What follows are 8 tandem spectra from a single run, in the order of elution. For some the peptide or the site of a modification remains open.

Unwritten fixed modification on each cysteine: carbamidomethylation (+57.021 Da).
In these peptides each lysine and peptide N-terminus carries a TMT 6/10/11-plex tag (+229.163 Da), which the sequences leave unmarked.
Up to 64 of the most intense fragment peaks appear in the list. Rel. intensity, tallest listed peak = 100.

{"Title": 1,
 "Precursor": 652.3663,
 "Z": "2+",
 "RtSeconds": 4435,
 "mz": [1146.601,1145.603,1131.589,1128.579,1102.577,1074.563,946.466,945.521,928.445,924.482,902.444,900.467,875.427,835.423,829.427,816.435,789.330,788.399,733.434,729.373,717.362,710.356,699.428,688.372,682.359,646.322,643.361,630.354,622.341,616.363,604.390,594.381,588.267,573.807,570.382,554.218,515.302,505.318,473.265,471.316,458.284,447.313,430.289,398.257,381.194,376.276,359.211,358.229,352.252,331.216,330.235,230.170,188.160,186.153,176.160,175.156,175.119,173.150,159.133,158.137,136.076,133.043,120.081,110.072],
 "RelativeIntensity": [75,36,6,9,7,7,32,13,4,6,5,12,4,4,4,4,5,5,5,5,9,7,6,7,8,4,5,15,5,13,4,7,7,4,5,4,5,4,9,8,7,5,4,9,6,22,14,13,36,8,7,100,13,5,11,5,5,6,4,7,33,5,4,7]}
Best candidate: EVTEFAK plus a sodium ion in place of a proton (+21.982 Da), site not determined
Estimated confidence: 0.90
Assignments:
* 120.081 = imm F
* 230.170 = tag ion
* 331.216 = a1
* 359.211 = b1
* 376.276 = y1
* 430.289 = a2
* 447.313 = y2
* 458.284 = b2
* 473.265 = y6++
* 594.381 = y3
* 643.361 = parent-H2O++
* 682.359 = a4
* 710.356 = b4
* 829.427 = y5-NH3
* 945.521 = y6

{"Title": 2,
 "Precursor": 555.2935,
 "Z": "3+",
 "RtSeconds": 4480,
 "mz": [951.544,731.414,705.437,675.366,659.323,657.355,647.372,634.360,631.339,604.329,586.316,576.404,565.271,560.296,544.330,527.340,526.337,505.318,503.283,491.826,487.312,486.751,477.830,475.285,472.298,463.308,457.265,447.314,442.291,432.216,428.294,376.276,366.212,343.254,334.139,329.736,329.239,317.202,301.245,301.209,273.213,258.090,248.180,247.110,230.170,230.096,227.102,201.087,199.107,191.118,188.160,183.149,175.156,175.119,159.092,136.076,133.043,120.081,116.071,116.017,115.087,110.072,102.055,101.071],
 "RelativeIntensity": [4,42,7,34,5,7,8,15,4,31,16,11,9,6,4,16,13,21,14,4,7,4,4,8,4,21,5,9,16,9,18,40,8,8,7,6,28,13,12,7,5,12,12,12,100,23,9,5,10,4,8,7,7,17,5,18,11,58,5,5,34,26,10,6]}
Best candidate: SWTAPCPEEK at M+1
Estimated confidence: 0.99
Assignments:
* 102.055 = imm E
* 133.043 = imm C(cam)
* 159.092 = imm W
* 230.170 = tag ion
* 317.202 = b1
* 366.212 = y4++
* 376.276 = y1
* 475.285 = a2
* 487.312 = y2-H2O
* 503.283 = b2
* 505.318 = y2
* 586.316 = b3-H2O
* 604.329 = b3
* 634.360 = y3
* 647.372 = a4
* 657.355 = b4-H2O
* 675.366 = b4
* 731.414 = y4

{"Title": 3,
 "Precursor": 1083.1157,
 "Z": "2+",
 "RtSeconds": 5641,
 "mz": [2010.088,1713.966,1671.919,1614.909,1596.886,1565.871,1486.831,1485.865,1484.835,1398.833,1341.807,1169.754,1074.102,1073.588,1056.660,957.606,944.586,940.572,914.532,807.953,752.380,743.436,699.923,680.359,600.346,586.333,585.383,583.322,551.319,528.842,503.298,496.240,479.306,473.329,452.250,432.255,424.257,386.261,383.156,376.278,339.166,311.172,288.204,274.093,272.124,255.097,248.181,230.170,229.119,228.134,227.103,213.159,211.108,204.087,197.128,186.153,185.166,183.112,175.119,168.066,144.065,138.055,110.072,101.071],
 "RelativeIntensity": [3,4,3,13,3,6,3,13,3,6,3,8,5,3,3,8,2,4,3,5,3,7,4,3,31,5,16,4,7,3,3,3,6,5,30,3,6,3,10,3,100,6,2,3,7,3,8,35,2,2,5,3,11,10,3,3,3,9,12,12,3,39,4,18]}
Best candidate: EQLKLCLAAEGFGNR at M+1
Estimated confidence: 0.35
Assignments:
* 175.119 = y1
* 583.322 = b3-NH3
* 600.346 = b3
* 743.436 = b9++
* 807.953 = b10++
* 940.572 = b4-NH3
* 957.606 = b4
* 1073.588 = parent-H2O++
* 1485.865 = b9
* 1596.886 = b10-H2O
* 1614.909 = b10
* 1671.919 = b11

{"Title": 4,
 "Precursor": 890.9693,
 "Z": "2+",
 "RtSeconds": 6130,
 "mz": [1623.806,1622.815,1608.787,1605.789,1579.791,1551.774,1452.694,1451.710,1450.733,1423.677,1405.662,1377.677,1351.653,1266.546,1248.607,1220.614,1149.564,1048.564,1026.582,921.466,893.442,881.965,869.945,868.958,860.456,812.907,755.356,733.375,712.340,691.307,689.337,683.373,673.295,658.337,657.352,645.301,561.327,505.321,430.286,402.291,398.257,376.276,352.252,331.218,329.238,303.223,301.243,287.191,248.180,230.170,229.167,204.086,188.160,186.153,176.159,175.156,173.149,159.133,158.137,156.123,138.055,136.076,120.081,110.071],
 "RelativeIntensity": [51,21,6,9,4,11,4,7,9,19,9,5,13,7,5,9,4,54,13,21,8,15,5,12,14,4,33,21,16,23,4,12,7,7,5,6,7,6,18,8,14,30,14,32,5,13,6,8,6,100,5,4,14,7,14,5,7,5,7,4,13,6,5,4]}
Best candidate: TVMGDFGAFVEK with a sodium ion in place of a proton (+21.982 Da) (unlocalised)
Estimated confidence: 0.40
Assignments:
* 120.081 = imm F
* 230.170 = tag ion
* 303.223 = a1
* 331.218 = b1
* 376.276 = y1
* 402.291 = a2
* 430.286 = b2
* 561.327 = b3
* 733.375 = b5
* 881.965 = parent-H2O++
* 1048.564 = y7
* 1220.614 = y9
* 1351.653 = y10
* 1377.677 = a11
* 1405.662 = b11
* 1450.733 = y11

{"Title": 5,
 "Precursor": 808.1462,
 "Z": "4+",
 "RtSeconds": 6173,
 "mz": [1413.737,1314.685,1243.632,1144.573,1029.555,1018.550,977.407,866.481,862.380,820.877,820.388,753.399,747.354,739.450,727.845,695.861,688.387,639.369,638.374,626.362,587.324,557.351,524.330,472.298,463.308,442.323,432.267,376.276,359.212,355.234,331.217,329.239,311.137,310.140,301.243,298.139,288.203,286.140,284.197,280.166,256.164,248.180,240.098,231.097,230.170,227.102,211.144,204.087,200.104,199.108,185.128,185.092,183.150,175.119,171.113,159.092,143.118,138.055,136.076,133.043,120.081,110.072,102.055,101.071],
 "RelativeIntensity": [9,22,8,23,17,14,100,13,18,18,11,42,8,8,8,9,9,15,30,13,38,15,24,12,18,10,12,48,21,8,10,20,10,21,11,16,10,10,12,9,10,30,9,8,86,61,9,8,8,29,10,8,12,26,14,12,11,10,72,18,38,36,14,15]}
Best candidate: ELDCDDPETEQAALVAVDYIN[+0.9840]NHVLR
Estimated confidence: 0.80
Other possibilities: ELDCDDPETEQAALVAVDYINN[+0.9840]HVLR, 0.15
The peaks do not settle the modification site.
Assignments under the best match:
* 101.071 = imm Q
* 102.055 = imm E
* 110.072 = imm H
* 133.043 = imm C(cam)
* 136.076 = imm Y
* 143.118 = internal-VA-CO
* 171.113 = internal-VA
* 175.119 = y1
* 185.128 = internal-AL
* 199.108 = internal-PE-CO
* 200.104 = internal-QA
* 227.102 = internal-PE
* 230.170 = tag ion
* 231.097 = internal-ET
* 256.164 = internal-AAL
* 284.197 = internal-ALV
* 286.140 = internal-AVD
* 288.203 = y2
* 331.217 = a1
* 355.234 = internal-AALV
* 359.212 = b1
* 472.298 = b2
* 524.330 = y4
* 587.324 = b3
* 638.374 = y5
* 747.354 = b4
* 753.399 = y6
* 862.380 = b5
* 866.481 = y7
* 977.407 = b6
* 1029.555 = y8
* 1144.573 = y9
* 1243.632 = y10
* 1314.685 = y11
* 1413.737 = y12

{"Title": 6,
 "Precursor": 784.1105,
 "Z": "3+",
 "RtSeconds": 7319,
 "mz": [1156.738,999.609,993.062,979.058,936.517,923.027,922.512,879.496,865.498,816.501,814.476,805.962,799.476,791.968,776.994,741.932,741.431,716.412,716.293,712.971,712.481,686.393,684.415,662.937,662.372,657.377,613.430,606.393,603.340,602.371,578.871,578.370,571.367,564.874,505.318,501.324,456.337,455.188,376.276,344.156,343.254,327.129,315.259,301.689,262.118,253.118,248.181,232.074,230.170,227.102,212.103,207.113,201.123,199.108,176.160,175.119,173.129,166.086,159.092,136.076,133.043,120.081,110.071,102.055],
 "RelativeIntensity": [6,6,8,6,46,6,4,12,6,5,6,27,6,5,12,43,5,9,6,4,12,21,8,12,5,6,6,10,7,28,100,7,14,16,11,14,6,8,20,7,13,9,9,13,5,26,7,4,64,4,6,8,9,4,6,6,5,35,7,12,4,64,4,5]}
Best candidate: ILDDLKPNDQFNLISF
Estimated confidence: 0.99
Assignments:
* 120.081 = imm F
* 166.086 = y1
* 173.129 = internal-IS-CO
* 201.123 = internal-IS
* 212.103 = internal-PN
* 230.170 = tag ion
* 253.118 = y2
* 262.118 = internal-FN
* 315.259 = a1
* 327.129 = internal-PND
* 343.254 = b1
* 455.188 = internal-PNDQ
* 456.337 = b2
* 571.367 = b3
* 578.871 = b6++
* 684.415 = b8++
* 686.393 = b4
* 741.932 = b9++
* 799.476 = b5
* 805.962 = b10++
* 879.496 = b11++
* 936.517 = b12++
* 993.062 = b13++
* 1156.738 = b6

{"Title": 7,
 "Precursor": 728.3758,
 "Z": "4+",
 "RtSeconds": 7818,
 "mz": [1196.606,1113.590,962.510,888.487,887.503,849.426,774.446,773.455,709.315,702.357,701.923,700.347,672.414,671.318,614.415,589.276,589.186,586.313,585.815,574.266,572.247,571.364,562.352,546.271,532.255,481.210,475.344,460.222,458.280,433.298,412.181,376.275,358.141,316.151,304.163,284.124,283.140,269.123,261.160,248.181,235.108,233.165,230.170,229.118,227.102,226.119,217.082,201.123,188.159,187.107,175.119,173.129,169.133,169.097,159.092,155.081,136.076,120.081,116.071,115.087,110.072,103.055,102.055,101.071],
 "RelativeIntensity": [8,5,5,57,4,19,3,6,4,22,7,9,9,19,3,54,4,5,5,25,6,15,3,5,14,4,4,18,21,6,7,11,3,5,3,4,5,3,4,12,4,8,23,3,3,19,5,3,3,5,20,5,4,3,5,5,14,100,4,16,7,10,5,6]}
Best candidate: LDLTTDPQGESLDVSFLFLGPMER at M+1
Estimated confidence: 0.99
Assignments:
* 101.071 = imm Q
* 102.055 = imm E
* 120.081 = imm F
* 155.081 = internal-GP
* 169.097 = internal-VS-H2O
* 173.129 = internal-SL-CO
* 175.119 = y1
* 187.107 = internal-VS
* 201.123 = internal-SL
* 217.082 = internal-TD
* 226.119 = internal-PQ
* 229.118 = internal-DL
* 230.170 = tag ion
* 233.165 = internal-FL-CO
* 235.108 = internal-SF
* 261.160 = internal-FL
* 283.140 = internal-PQG
* 304.163 = y2
* 316.151 = internal-SLD
* 358.141 = internal-PME
* 412.181 = internal-PQGE
* 458.280 = b2
* 532.255 = y4
* 571.364 = b3
* 572.247 = y5-NH3
* 589.276 = y5
* 672.414 = b4
* 702.357 = y6
* 773.455 = b5
* 849.426 = y7
* 888.487 = b6
* 962.510 = y8
* 1113.590 = b8
* 1196.606 = y10

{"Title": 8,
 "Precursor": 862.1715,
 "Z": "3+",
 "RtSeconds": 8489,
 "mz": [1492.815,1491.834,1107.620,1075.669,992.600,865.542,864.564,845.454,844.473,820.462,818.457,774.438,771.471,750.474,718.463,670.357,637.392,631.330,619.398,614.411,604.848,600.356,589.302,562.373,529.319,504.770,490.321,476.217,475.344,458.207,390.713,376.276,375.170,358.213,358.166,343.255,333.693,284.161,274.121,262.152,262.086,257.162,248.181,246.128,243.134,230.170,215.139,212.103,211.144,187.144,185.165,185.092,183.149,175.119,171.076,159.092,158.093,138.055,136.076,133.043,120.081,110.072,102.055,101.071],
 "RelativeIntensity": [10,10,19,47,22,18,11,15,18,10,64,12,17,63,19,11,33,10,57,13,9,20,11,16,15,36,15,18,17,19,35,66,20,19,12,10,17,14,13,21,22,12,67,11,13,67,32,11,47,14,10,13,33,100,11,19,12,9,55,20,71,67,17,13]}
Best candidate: LFFILEDTTSLPLFVGSVK
Estimated confidence: 0.99
Assignments:
* 102.055 = imm E
* 120.081 = imm F
* 230.170 = tag ion
* 343.255 = b1
* 358.213 = internal-PLF
* 376.276 = y1
* 475.344 = y2
* 490.321 = b2
* 562.373 = y3
* 619.398 = y4
* 637.392 = b3
* 718.463 = y5
* 750.474 = b4
* 865.542 = y6
* 992.600 = b6
* 1075.669 = y8
* 1107.620 = b7
* 1491.834 = b11-H2O

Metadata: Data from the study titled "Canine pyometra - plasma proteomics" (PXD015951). Source species: Canis lupus familiaris. Plasma proteome profiles of dogs with pyometra, a uterine inflammatory disease from secondary bacterial infection, were compared with clinically healthy dogs. Six healthy and six affected bitches were analysed with TMT sixplex labelling, with a pooled internal standard in each set. Experimental condition: material: blood plasma. Digestion of the proteins employed trypsin. Analysis was carried out on Q Exactive Plus.